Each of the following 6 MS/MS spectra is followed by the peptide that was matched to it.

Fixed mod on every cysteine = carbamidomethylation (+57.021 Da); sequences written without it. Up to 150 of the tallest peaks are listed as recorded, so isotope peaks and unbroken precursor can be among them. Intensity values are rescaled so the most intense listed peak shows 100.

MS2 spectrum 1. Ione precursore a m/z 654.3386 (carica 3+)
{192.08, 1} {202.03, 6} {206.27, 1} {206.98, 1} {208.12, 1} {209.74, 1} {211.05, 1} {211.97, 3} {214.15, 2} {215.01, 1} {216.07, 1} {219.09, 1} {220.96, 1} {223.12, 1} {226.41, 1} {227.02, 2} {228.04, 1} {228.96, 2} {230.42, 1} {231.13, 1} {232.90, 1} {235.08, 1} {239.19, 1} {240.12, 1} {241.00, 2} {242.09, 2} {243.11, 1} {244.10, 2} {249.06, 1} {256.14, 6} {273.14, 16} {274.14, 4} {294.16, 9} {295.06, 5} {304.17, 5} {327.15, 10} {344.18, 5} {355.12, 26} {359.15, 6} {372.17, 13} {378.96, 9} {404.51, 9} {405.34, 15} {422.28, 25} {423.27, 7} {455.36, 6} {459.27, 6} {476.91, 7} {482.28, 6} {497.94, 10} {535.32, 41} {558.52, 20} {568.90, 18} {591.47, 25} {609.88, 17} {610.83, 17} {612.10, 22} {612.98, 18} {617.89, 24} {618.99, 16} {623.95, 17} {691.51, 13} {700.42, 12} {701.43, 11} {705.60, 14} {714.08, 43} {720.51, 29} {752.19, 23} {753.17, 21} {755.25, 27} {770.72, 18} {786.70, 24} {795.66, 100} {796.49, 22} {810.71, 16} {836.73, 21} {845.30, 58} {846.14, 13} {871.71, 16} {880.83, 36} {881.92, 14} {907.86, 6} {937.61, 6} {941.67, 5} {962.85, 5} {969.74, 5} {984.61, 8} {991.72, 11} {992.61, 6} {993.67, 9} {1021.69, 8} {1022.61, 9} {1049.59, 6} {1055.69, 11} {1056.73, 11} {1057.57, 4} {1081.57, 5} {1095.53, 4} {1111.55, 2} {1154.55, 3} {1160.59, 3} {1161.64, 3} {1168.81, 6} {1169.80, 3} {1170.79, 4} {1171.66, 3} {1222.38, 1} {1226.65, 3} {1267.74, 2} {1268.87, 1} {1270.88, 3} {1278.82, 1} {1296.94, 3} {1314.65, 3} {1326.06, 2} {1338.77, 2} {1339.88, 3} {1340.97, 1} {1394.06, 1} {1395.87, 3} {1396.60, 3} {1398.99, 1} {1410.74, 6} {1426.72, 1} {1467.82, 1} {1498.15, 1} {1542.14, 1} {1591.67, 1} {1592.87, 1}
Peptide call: SNAVSPTVALETANALQM[+15.9949]K, probability 99%
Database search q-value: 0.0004
Precursor neutral mass: 1959.994 Da
Ions assigned:
* 202.03 = b2
* 256.14 = b3-NH3
* 273.14 = b3
* 294.16 = y2
* 355.12 = b4-NH3
* 372.17 = b4
* 378.96 = b8++
* 405.34 = b9-H2O++ or y3-NH3
* 422.28 = y3
* 423.27 = y3 isotope
* 459.27 = b5
* 535.32 = y4
* 714.08 = b15++
* 720.51 = y6
* 752.19 = y14++
* 770.72 = b16++
* 786.70 = y15-H2O++
* 795.66 = y15++
* 845.30 = y16++
* 871.71 = y17-H2O++
* 880.83 = y17++
* 937.61 = y18++
* 1021.69 = y9
* 1170.79 = b12
* 1171.66 = b12 isotope

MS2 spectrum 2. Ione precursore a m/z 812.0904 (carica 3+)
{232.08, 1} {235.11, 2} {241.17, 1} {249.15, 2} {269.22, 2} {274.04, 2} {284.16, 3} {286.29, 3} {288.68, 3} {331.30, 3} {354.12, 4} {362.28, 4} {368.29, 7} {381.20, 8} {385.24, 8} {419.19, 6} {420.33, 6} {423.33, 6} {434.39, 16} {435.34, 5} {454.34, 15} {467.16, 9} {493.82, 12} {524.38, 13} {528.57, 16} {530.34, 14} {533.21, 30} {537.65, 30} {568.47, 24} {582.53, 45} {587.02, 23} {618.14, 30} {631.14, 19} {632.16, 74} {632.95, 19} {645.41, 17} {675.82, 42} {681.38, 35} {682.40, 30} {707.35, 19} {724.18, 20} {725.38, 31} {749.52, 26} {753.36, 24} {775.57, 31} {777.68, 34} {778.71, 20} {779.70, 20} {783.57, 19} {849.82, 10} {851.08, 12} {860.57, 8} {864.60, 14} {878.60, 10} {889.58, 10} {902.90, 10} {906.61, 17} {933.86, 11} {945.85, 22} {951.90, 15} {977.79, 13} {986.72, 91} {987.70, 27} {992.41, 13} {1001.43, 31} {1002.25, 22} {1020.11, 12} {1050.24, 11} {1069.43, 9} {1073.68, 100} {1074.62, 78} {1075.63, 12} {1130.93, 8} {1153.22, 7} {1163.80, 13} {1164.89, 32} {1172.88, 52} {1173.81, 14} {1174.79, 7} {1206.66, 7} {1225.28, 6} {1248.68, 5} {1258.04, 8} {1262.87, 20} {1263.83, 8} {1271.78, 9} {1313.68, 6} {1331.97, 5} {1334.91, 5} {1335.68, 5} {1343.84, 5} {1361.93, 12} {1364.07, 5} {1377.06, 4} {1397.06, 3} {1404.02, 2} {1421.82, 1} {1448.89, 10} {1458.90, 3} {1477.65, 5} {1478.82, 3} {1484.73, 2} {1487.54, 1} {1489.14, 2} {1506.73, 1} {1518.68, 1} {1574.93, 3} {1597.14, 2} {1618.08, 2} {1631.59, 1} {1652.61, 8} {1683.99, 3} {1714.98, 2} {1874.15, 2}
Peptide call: GEEAHALGLVDAVVSPNELVSTAR, probability 99%
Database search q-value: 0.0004
Precursor neutral mass: 2433.249 Da
Ions assigned:
* 434.39 = y4
* 435.34 = y4 isotope
* 493.82 = y9++
* 524.38 = b5
* 533.21 = y5
* 537.65 = y10++
* 582.53 = b12++
* 587.02 = y11++
* 632.16 = b13++
* 681.38 = b14++
* 707.35 = y21+++
* 775.57 = y7
* 860.57 = b9-H2O
* 878.60 = b9
* 889.58 = y8
* 951.90 = b19++
* 977.79 = b10
* 986.72 = y9
* 987.70 = y9 isotope
* 992.41 = b20-H2O++
* 1001.43 = b20++
* 1073.68 = y10
* 1074.62 = y10 isotope
* 1130.93 = b23++
* 1163.80 = b12
* 1172.88 = y11
* 1173.81 = y11 isotope
* 1262.87 = b13
* 1263.83 = b13 isotope
* 1271.78 = y12
* 1343.84 = b14-H2O
* 1361.93 = b14
* 1448.89 = b15

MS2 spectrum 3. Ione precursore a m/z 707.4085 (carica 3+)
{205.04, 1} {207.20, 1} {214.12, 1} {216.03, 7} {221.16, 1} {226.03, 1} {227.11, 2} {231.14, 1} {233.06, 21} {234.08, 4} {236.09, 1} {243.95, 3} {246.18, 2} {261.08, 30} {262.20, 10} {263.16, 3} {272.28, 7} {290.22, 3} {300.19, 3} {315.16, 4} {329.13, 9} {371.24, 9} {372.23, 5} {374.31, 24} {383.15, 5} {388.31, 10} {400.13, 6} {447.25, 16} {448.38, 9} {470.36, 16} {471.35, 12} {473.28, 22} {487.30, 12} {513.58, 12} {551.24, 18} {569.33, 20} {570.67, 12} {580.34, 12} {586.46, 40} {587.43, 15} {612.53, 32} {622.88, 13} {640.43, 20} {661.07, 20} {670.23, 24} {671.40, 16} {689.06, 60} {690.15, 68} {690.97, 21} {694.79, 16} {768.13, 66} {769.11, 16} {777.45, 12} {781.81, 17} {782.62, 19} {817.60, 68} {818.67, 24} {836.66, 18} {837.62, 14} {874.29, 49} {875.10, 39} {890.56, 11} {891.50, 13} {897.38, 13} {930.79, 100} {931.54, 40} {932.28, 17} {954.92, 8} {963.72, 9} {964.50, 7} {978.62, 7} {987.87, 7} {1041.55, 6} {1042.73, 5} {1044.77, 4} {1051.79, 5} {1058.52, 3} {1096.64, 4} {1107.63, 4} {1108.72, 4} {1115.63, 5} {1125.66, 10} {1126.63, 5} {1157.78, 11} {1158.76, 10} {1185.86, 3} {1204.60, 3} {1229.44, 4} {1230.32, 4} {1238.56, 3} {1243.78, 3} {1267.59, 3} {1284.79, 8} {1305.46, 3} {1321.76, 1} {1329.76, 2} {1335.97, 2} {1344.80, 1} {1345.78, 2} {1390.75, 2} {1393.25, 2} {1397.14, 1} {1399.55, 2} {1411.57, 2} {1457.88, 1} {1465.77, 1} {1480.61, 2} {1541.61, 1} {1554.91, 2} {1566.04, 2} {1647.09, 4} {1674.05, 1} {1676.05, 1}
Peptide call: IFLLVNPEDDKPVAVVVPR, probability 99%
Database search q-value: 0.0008
Precursor neutral mass: 2119.204 Da
Ions assigned:
* 233.06 = a2
* 261.08 = b2
* 272.28 = y2
* 371.24 = y3
* 374.31 = b3
* 470.36 = y4
* 487.30 = b4
* 569.33 = y5
* 586.46 = b5
* 587.43 = b5 isotope
* 640.43 = y6
* 768.13 = y14++
* 817.60 = y15++
* 836.66 = y8
* 874.29 = y16++
* 930.79 = y17++
* 1041.55 = b9
* 1042.73 = b9 isotope
* 1284.79 = b11

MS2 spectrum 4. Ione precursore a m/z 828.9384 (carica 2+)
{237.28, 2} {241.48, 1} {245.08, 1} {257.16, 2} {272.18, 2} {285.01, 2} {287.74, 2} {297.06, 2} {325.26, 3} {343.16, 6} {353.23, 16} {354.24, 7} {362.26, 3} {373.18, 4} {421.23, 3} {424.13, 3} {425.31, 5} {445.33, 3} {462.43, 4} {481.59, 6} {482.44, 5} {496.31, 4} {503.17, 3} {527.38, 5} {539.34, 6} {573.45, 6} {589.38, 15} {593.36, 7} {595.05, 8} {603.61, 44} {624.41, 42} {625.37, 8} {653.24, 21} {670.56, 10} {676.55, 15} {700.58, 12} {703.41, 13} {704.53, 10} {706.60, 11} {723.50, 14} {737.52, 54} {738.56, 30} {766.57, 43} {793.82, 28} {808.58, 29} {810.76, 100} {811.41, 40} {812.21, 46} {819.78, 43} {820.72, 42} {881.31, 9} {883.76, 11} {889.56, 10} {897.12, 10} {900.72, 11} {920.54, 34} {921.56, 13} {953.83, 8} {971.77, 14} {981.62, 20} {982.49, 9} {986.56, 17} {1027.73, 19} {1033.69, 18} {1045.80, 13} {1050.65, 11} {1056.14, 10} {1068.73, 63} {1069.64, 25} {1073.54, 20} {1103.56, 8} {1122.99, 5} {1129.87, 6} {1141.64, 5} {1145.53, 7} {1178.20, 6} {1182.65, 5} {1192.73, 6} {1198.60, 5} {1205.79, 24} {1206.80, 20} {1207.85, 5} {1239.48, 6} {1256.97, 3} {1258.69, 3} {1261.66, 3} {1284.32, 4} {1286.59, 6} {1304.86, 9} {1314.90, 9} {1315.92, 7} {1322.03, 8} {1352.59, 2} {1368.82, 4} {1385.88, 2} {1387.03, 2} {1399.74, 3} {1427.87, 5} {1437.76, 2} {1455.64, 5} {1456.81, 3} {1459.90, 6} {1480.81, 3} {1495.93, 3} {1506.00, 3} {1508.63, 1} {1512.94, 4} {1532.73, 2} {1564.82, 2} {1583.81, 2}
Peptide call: [-17.0265]-QAAVVHSEDLPALAPR, probability 99%
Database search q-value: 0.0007
Precursor neutral mass: 1655.862 Da
Ions assigned:
* 237.28 = b3-NH3
* 272.18 = y2
* 343.16 = y3
* 353.23 = b4
* 527.38 = y5
* 589.38 = b6
* 603.61 = y11++
* 624.41 = y6
* 625.37 = y6 isotope
* 653.24 = y12++
* 676.55 = b7
* 737.52 = y7
* 738.56 = y7 isotope
* 819.78 = precursor-H2O++
* 920.54 = b9
* 921.56 = b9 isotope
* 981.62 = y9
* 982.49 = y9 isotope
* 1033.69 = b10
* 1050.65 = y10-H2O
* 1068.73 = y10
* 1069.64 = y10 isotope
* 1205.79 = y11
* 1206.80 = y11 isotope
* 1304.86 = y12
* 1314.90 = b13
* 1315.92 = b13 isotope
* 1368.82 = b14-NH3

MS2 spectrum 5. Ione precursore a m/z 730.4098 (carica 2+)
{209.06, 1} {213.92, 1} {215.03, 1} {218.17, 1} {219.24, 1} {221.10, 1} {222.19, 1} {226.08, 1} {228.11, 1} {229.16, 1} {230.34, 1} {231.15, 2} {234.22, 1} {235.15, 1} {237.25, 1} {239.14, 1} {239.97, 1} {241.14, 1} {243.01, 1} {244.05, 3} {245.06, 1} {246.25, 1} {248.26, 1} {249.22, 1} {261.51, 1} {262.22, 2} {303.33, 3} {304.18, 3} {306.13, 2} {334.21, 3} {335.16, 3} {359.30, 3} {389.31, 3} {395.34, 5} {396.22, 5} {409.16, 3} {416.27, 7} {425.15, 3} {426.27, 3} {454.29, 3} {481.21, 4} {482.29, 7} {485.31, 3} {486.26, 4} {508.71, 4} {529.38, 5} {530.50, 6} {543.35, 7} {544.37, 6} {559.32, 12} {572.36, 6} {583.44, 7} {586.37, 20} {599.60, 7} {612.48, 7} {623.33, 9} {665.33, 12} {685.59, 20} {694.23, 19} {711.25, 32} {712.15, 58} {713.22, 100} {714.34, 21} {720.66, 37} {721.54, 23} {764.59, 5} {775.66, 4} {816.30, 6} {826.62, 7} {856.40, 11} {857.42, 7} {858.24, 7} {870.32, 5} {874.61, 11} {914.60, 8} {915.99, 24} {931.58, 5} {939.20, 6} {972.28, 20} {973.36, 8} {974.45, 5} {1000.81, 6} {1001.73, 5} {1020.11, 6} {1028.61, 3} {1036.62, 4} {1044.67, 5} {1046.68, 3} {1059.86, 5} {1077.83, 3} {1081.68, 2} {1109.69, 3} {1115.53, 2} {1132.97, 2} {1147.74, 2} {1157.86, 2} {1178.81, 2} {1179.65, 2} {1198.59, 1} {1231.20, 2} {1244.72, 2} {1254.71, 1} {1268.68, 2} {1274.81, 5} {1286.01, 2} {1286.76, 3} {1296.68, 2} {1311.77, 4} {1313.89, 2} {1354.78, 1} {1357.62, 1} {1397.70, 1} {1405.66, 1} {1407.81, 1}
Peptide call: ATSEATTLVGLLQR, probability 90%
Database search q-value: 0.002
Precursor neutral mass: 1458.805 Da
Ions assigned:
* 303.33 = y2
* 389.31 = b4
* 416.27 = y3
* 529.38 = y4
* 543.35 = b6-H2O
* 586.37 = y5
* 685.59 = y6
* 856.40 = b9-H2O
* 857.42 = b9-H2O isotope
* 874.61 = b9
* 931.58 = b10
* 1000.81 = y9
* 1001.73 = y9 isotope
* 1044.67 = b11

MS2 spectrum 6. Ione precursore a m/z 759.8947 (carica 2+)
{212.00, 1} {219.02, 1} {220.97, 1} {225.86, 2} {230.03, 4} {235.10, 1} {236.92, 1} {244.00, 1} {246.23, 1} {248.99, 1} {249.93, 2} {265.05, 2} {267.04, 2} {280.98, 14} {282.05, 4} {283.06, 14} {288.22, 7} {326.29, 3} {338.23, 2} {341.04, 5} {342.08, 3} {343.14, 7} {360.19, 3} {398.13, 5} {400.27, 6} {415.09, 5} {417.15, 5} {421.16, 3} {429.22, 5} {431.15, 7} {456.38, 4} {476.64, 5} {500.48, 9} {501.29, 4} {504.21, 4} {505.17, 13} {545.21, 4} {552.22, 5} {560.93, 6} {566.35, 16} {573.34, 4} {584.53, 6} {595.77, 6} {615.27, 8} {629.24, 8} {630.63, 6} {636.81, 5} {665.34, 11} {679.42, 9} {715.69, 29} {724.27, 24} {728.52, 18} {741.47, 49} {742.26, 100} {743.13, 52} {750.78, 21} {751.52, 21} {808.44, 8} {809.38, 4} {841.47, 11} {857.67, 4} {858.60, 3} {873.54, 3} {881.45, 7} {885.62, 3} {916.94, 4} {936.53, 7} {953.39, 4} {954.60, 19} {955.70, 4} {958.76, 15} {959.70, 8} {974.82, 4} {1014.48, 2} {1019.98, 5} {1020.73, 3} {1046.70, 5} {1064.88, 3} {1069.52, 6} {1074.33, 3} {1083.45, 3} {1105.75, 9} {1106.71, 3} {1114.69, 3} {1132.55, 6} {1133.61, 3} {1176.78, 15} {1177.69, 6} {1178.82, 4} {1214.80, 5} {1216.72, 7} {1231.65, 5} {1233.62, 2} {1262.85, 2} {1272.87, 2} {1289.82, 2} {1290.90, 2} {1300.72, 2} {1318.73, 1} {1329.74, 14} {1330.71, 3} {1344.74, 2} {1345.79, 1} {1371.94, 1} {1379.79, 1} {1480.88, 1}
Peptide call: DNLAM[+15.9949]TVEELVLR, probability 99%
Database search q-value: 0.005
Precursor neutral mass: 1517.775 Da
Ions assigned:
* 288.22 = y2
* 326.29 = b3-NH3
* 500.48 = y4
* 501.29 = y4 isotope
* 741.47 = y6-NH3
* 750.78 = precursor-H2O++
* 857.67 = y7
* 858.60 = y7 isotope
* 873.54 = b8-NH3
* 958.76 = y8
* 959.70 = y8 isotope
* 1105.75 = y9
* 1106.71 = y9 isotope
* 1114.69 = b10-H2O
* 1132.55 = b10
* 1133.61 = b10 isotope
* 1176.78 = y10
* 1177.69 = y10 isotope
* 1231.65 = b11
* 1289.82 = y11
* 1290.90 = y11 isotope
* 1344.74 = b12
* 1345.79 = b12 isotope

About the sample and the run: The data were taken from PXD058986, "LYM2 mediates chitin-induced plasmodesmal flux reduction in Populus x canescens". Species sampled: Populus tremula x Populus alba. The study asks whether poplar LYM2 paralogs and PcLYM2-2 splice variants are made as proteins and bind chitin. Leaf protein extracts of soil-grown grey poplar were enriched on chitin magnetic beads, and the pull-downs were separated by SDS-PAGE, digested in-gel and analysed by LC-MS/MS; there is no control group. Digestion of the proteins employed trypsin. The mass spectrometer was LTQ Orbitrap Velos. Fragment m/z values are accurate only to about 0.5.